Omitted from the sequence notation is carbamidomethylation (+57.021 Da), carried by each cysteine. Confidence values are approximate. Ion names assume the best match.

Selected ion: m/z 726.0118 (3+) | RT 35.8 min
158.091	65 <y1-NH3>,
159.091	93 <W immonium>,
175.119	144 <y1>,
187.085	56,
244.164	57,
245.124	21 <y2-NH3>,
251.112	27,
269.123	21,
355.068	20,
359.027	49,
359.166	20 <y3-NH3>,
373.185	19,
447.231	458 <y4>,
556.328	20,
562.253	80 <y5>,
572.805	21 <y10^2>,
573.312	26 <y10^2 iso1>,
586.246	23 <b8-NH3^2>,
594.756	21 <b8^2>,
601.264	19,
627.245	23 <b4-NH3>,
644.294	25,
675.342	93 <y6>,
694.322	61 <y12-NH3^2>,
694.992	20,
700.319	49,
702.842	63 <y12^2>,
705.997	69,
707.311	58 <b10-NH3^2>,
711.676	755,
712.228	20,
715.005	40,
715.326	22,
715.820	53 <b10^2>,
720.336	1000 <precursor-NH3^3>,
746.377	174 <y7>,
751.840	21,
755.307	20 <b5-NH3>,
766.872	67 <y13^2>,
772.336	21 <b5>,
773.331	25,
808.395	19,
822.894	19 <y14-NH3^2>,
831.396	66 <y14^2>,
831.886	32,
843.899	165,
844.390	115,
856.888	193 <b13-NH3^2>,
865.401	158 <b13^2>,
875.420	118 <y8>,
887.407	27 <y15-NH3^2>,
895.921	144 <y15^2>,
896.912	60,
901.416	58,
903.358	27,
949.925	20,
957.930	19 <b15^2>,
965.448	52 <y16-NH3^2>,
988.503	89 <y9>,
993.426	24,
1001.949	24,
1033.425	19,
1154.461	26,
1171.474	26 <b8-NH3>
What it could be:
* [Carbamyl]-WREEQMERLEALDANSR (99%)
PTMs: carbamylation on the N-terminus | Chemical formula: C89H142N30O32S | Theoretical neutral mass: 2175.0127 Da | Precursor mass error: +0.4 ppm | Matched intensity: 65% | Bond coverage: 13 of 16 | Protein: Clathrin light chain A (CLTA, P09496) | Location: 113-129 | Protein's organism: Homo sapiens | Precursor neutral mass: 2175.014 Da

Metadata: Sample from Homo sapiens. The sample: material: lung tissue; clinical group: lung squamous cell carcinoma tumor; method: label-free LC-MS/MS, Q Exactive, basic reversed-phase fractionation; fraction: bRPLC fraction 09. Digestion: trypsin. Precursor fragmentation: HCD.